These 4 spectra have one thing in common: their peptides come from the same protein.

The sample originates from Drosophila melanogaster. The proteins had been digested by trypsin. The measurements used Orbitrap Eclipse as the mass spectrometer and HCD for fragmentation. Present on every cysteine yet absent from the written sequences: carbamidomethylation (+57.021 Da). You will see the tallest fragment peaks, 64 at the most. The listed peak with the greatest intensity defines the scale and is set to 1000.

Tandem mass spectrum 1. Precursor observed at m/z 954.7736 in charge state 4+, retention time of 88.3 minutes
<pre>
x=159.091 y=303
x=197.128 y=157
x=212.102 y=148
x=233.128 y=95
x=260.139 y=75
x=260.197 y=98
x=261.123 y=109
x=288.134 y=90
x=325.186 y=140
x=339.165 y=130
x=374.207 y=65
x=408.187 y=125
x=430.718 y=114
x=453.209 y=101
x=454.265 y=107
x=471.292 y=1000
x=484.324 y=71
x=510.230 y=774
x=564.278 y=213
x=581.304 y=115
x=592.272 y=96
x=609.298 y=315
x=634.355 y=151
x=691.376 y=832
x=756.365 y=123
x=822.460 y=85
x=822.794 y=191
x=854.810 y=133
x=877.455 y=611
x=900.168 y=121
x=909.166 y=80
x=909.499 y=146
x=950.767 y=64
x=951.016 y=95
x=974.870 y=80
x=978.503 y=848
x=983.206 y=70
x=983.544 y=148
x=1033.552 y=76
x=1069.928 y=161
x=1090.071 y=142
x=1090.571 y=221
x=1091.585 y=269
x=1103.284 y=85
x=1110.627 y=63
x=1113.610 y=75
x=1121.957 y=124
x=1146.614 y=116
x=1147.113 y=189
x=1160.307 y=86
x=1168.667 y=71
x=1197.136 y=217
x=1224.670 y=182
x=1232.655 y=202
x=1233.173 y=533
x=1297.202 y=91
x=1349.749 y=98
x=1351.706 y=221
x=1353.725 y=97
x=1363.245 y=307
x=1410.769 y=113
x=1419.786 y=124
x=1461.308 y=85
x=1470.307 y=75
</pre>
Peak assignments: 260.197 -> y(2) +LK | 471.292 -> y(4) +PN | 634.355 -> y(5) +Y | 691.376 -> y(6) +G | 877.455 -> y(7) +W | 978.503 -> y(8) +T | 1091.585 -> y(9) +I | 1351.706 -> y(11) +PY | 1090.071 -> y(18)²⁺ | 1146.614 -> y(19)²⁺ +I | 1197.136 -> y(20)²⁺ +T | 1232.655 -> y(21)²⁺ +A | 1353.725 -> y(23)²⁺ +NK | 983.206 -> y(25)³⁺ +KL | 1069.928 -> y(27)³⁺ +FI | 1121.957 -> y(29)³⁺ +GV | 339.165 -> b(3) +(-17.03)-QIN | 453.209 -> b(4) +N | 510.230 -> b(5) +G | 609.298 -> b(6) +V | 756.365 -> b(7) +F | 1110.627 -> b(10) +IKL | 1224.670 -> b(11) +N | 1168.667 -> b(21)²⁺ | 822.460 -> b(22)³⁺ +E | 854.810 -> b(23)³⁺ +P | 1363.245 -> b(24)²⁺ +Y | 909.166 -> b(24)³⁺ | 1419.786 -> b(25)²⁺ +I | 1470.307 -> b(26)²⁺ +T | 454.265 -> y(4)-NH3 | 430.718 -> y(7)-NH3²⁺ | 592.272 -> b(6)-NH3 | 1410.769 -> b(25)-H2O²⁺ | 1461.308 -> b(26)-H2O²⁺ | 197.128 -> a(2) | 581.304 -> a(6) | 212.102 -> int(PN) | 233.128 -> int(PY-CO) | 260.139 -> int(TW-CO) | 261.123 -> int(PY) | 288.134 -> int(TW) | 325.186 -> int(PNL) | 374.207 -> int(PYI) | 484.324 -> int(KLNK) | 564.278 -> int(YITW) | 159.091 -> immonium W | 822.794 -> b(22)³⁺ 13C | 909.499 -> b(24)³⁺ 13C | 983.544 -> y(25)³⁺ 13C | 1090.571 -> y(18)²⁺ 13C | 1147.113 -> y(19)²⁺ 13C
Best candidate: (-17.03)-QINNGVFIKLNKATINMLRIAEPYITWGYPNLK (prob. 99%)

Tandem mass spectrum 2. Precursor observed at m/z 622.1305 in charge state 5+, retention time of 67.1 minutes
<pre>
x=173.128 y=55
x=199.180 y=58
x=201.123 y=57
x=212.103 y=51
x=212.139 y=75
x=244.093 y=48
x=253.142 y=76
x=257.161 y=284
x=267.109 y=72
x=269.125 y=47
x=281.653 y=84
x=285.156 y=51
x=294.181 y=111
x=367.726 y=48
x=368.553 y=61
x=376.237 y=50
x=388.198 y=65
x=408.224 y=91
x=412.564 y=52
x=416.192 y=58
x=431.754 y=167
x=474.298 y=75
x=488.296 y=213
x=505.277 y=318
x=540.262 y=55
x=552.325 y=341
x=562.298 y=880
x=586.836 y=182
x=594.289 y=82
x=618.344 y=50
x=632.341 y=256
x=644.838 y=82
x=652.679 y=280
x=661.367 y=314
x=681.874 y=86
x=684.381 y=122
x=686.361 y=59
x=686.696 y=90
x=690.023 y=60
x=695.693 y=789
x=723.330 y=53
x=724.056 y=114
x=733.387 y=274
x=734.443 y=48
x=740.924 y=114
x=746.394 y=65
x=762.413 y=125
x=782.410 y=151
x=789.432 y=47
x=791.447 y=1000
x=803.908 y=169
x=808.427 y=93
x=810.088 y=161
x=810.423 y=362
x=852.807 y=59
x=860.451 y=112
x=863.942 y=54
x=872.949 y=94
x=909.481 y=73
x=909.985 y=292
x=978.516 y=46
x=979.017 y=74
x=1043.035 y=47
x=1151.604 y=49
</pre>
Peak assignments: 294.181 -> y(2) +FK | 408.224 -> y(3) +N | 505.277 -> y(4) +P | 253.142 -> y(4)²⁺ | 562.298 -> y(5) +G | 281.653 -> y(5)²⁺ | 661.367 -> y(6) +V | 762.413 -> y(7) +T | 909.481 -> y(8) +F | 1151.604 -> y(10) +EI | 644.838 -> y(11)²⁺ +H | 808.427 -> y(14)²⁺ +DLV | 872.949 -> y(15)²⁺ +E | 734.443 -> b(6) | 367.726 -> b(6)²⁺ | 431.754 -> b(7)²⁺ +Q | 488.296 -> b(8)²⁺ +I | 552.325 -> b(9)²⁺ +Q | 368.553 -> b(9)³⁺ | 632.341 -> b(10)²⁺ +C | 681.874 -> b(11)²⁺ +V | 746.394 -> b(12)²⁺ +E | 803.908 -> b(13)²⁺ +D | 860.451 -> b(14)²⁺ +L | 909.985 -> b(15)²⁺ +V | 978.516 -> b(16)²⁺ +H | 652.679 -> b(16)³⁺ | 1043.035 -> b(17)²⁺ +E | 695.693 -> b(17)³⁺ | 733.387 -> b(18)³⁺ +I | 782.410 -> b(19)³⁺ +F | 863.942 -> y(15)-H2O²⁺ | 173.128 -> int(TV-CO) | 201.123 -> int(TV) | 212.103 -> int(PN) | 267.109 -> int(HE) | 269.125 -> int(GPN) | 416.192 -> int(GPNF) | 979.017 -> b(16)²⁺ 13C
Best candidate: KLRQAHQIQCVEDLVHEIFTVGPNFK (prob. 99%)

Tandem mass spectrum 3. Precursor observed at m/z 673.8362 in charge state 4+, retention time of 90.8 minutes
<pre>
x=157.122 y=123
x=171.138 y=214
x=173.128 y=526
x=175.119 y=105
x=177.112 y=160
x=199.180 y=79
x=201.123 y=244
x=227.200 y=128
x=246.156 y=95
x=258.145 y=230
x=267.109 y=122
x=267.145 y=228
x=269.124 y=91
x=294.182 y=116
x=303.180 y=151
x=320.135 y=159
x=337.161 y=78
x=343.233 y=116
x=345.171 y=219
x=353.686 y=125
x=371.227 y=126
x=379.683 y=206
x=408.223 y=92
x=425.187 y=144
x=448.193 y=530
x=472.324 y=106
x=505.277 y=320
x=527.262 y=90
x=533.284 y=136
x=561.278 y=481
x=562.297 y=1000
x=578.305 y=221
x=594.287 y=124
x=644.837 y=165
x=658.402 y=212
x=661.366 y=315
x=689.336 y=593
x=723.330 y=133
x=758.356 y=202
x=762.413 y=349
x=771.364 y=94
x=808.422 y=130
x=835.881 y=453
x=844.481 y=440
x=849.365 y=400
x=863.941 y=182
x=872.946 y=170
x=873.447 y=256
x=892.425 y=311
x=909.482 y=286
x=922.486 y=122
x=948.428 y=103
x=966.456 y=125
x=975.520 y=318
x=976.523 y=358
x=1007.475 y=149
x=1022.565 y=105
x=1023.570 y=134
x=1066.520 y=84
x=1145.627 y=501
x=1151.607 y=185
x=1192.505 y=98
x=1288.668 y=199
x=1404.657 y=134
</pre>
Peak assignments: 294.182 -> y(2) +FK | 408.223 -> y(3) +N | 505.277 -> y(4) +P | 562.297 -> y(5) +G | 661.366 -> y(6) +V | 762.413 -> y(7) +T | 909.482 -> y(8) +F | 1022.565 -> y(9) +I | 1151.607 -> y(10) +E | 1288.668 -> y(11) +H | 644.837 -> y(11)²⁺ | 808.422 -> y(14)²⁺ +DLV | 872.946 -> y(15)²⁺ +E | 922.486 -> y(16)²⁺ +V | 1066.520 -> y(18)²⁺ +QC | 320.135 -> b(3) +(-17.03)-QAH | 448.193 -> b(4) +Q | 561.278 -> b(5) +I | 689.336 -> b(6) +Q | 345.171 -> b(6)²⁺ | 849.365 -> b(7) +C | 425.187 -> b(7)²⁺ | 948.428 -> b(8) +V | 1192.505 -> b(10) +ED | 1404.657 -> b(12) +LV | 771.364 -> b(13)²⁺ +H | 835.881 -> b(14)²⁺ +E | 892.425 -> b(15)²⁺ +I | 863.941 -> y(15)-H2O²⁺ | 1007.475 -> b(17)-H2O²⁺ | 533.284 -> a(5) | 173.128 -> int(TV-CO) | 201.123 -> int(TV) | 258.145 -> int(TVG) | 267.109 -> int(HE) | 269.124 -> int(GPN) | 337.161 -> int(AHQ) | 527.262 -> int(HEIF) | 873.447 -> y(15)²⁺ 13C | 1023.570 -> y(9) 13C
Best candidate: (-17.03)-QAHQIQCVEDLVHEIFTVGPNFK (prob. 99%)

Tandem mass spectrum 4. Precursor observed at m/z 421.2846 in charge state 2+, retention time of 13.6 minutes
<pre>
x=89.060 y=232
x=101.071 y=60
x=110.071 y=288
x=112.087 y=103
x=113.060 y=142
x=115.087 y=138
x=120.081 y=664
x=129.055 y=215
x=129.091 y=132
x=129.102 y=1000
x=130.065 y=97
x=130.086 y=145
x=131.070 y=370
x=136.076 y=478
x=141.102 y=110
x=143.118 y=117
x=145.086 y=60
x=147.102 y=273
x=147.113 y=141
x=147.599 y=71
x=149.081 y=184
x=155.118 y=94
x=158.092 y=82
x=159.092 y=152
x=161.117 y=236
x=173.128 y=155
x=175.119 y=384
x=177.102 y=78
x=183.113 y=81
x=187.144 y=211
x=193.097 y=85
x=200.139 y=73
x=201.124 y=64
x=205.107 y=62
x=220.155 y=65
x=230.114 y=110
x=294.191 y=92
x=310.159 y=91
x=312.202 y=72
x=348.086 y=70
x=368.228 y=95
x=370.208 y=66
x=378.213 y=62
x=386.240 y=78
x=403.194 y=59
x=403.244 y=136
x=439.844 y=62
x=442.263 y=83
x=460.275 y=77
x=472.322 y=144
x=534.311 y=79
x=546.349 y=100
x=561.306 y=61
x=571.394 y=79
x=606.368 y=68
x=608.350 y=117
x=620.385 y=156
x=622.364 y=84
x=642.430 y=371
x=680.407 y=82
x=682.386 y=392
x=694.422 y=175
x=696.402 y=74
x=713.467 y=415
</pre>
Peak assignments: 175.119 -> y(1) +R | 472.322 -> y(4) +IAL | 571.394 -> y(5) +V | 642.430 -> y(6) +A | 713.467 -> y(7) +A | 200.139 -> b(2) +KA | 158.092 -> y(1)-NH3 | 183.113 -> b(2)-NH3 | 112.087 -> immonium R-NH3
Best candidate: KAAVIALR (prob. 99%)

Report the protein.
Large ribosomal subunit protein uL30 (RpL7, P32100).

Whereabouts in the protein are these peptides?
KAAVIALR (42-49), QINNGVFIKLNKATINMLRIAEPYITWGYPNLK (119-151), KLRQAHQIQCVEDLVHEIFTVGPNFK (181-206), QAHQIQCVEDLVHEIFTVGPNFK (184-206).

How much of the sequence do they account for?
67/252 residues (27%).